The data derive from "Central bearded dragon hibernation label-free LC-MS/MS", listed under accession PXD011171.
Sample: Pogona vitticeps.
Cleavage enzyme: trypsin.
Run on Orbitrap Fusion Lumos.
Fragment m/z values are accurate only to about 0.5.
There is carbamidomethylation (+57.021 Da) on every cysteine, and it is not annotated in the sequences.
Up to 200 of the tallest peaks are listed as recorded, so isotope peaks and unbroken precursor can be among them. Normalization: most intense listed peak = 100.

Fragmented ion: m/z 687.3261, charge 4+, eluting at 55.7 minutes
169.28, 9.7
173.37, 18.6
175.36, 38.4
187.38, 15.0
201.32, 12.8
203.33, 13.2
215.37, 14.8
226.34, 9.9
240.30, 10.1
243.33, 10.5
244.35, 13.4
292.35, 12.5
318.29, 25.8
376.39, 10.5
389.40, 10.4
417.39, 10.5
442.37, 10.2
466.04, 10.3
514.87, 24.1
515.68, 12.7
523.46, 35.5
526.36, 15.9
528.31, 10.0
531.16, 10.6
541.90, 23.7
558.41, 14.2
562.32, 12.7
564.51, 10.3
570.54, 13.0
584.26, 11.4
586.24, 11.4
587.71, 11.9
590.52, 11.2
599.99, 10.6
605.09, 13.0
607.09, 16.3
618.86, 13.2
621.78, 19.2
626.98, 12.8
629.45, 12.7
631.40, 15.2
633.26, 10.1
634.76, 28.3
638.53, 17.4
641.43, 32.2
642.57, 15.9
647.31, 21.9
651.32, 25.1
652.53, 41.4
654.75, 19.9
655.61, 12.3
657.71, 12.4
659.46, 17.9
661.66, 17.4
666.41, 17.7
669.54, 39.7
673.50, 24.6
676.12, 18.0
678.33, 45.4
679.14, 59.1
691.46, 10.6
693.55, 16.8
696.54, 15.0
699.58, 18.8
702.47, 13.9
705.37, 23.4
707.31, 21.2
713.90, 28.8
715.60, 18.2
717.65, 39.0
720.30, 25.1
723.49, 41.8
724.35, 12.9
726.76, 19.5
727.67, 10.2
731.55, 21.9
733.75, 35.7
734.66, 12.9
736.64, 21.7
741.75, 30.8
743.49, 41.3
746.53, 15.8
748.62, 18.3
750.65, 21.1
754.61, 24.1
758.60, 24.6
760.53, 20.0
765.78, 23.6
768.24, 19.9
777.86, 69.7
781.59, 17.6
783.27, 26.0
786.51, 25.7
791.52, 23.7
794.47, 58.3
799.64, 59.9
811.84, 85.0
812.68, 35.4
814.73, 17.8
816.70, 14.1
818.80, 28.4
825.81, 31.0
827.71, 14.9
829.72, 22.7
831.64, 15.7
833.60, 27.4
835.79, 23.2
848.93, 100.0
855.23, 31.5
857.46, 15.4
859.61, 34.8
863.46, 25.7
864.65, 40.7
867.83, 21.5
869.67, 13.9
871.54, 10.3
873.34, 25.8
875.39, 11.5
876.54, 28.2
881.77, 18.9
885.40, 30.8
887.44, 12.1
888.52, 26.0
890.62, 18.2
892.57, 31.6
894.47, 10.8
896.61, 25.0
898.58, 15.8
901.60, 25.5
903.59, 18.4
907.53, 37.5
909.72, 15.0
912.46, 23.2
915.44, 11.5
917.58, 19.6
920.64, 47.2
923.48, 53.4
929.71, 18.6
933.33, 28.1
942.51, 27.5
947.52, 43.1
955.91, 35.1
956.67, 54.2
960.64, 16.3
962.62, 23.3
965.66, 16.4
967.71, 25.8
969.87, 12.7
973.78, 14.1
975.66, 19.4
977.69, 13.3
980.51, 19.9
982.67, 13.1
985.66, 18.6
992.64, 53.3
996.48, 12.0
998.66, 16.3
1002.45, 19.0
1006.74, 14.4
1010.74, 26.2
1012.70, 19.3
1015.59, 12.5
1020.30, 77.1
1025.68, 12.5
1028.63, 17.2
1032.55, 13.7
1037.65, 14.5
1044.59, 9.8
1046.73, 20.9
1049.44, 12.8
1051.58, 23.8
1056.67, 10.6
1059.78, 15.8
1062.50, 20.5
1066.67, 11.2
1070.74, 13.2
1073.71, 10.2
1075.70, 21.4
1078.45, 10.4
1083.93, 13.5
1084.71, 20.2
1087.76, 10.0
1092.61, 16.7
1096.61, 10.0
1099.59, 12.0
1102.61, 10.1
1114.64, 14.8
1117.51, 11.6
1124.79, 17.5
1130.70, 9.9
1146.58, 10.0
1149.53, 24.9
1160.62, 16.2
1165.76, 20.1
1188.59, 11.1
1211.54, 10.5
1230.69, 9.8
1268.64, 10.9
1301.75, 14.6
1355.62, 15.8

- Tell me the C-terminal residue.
  Arginine [R].

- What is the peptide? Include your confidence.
  1) AMDVYQKALELESGCKEAAEGYQR | 99%

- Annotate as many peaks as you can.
  y1 (175.36), y4 (523.46), y5 (652.53), y6 (723.49), y7 (794.47), y8 (923.48), y9 (1051.58), y10 (1211.54), y11 (1268.64), y12 (1355.62), y12^2+ (678.33), y14^2+ (799.64), y16^2+ (920.64), y17^2+ (955.91), y18^2+ (1020.30), y20^2+ (1165.76), y20^3+ (777.86), y23^3+ (892.57), b2 (203.33), b3 (318.29), b4 (417.39), b8 (907.53), b10 (1149.53), b12^2+ (696.54), b18^2+ (1012.70), y6 iso1 (724.35)

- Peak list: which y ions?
  y1, y4, y5, y6, y7, y8, y9, y10, y11, y12, y14, y16, y17, y18, y20 and y23.

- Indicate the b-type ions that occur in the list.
  b2, b3, b4, b8, b10, b12 and b18.

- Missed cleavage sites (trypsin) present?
  The number of missed sites is 2: after K7 and K16.

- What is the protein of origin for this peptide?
  Stress-induced-phosphoprotein 1 (STIP1, A0ABM5F4K1), residues 447 to 470.